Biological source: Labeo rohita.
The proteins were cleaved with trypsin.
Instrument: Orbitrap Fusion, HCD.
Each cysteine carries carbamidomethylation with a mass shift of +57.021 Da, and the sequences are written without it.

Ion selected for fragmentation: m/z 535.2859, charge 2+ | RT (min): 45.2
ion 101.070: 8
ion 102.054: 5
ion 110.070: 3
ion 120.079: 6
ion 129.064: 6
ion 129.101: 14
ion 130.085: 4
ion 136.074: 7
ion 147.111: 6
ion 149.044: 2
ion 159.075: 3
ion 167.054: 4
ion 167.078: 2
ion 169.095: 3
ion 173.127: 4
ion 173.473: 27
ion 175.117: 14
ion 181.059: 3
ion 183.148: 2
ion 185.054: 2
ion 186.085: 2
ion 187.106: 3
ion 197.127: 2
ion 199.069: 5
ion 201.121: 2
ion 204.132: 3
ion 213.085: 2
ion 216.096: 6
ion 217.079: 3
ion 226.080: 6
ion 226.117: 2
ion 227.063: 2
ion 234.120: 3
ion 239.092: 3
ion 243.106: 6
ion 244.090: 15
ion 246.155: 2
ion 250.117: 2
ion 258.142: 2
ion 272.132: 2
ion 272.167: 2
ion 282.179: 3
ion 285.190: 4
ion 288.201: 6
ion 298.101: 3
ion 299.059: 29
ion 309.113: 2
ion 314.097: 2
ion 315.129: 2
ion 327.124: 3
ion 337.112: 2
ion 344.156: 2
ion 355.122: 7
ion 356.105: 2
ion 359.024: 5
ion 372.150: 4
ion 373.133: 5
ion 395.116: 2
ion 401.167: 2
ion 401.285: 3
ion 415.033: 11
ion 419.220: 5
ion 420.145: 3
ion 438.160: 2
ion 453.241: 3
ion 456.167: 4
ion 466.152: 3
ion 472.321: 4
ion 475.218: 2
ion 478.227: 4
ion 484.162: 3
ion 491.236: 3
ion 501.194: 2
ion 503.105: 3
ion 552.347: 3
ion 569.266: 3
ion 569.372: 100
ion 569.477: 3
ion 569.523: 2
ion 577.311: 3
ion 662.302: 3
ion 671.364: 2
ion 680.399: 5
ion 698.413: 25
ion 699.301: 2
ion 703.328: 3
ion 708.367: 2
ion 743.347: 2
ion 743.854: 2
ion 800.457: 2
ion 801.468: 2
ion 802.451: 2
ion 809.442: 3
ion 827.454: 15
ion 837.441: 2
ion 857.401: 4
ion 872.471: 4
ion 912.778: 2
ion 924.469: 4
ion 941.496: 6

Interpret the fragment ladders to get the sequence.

Precursor m/z = 535.2859, charge = 2+, neutral mass = 1068.557 Da.

y series, read from the C-terminus, starting from water plus a proton (19.018):
y1 175.117: +156.099 = R
y2 288.201: +113.084 = L/I
y3 401.285: +113.084 = L/I
y4 472.321: +71.036 = A
y5 569.372: +97.051 = P
y6 698.413: +129.041 = E
y7 827.454: +129.041 = E
y8 941.496: +114.042 = N
MH+ exceeds the last y ion by 128.07, corresponding to perhaps Q, or A + G (order unknown)

b ions, from the N-terminus, starting at a proton (1.007):
b? 129.064: +128.057 = perhaps Q, or A + G (order unknown)
b? 243.106: +114.042 = N
b? 372.150: +129.044 = E
b? 501.194: +129.044 = E

From these steps alone: <gap 128.057>NEEPALLR. L stands for leucine or isoleucine, which have the same mass.

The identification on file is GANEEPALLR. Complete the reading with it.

- GA: calculated 128.059, observed 128.057
Whole peptide: calculated 1068.556 Da, measured 1068.557.

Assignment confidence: 99%
Peak assignments: a2+ 101.070, imm E 102.054, b2+ 129.064, int PA 169.095, y1+ 175.117, int AN 186.085, int NE-CO 216.096, b3-NH3+ 226.080, b3+ 243.106, int NE 244.090, int PAL 282.179, y5++ 285.190, y2+ 288.201, int ANE 315.129, a4+ 344.156, b4-NH3+ 355.122, b4+ 372.150, int NEE 373.133, y3+ 401.285, y4+ 472.321, b5-NH3+ 484.162, b5+ 501.194, y5-NH3+ 552.347, y5+ 569.372, y6-H2O+ 680.399, y6+ 698.413, y7-H2O+ 809.442, y7+ 827.454, y8-NH3+ 924.469, y8+ 941.496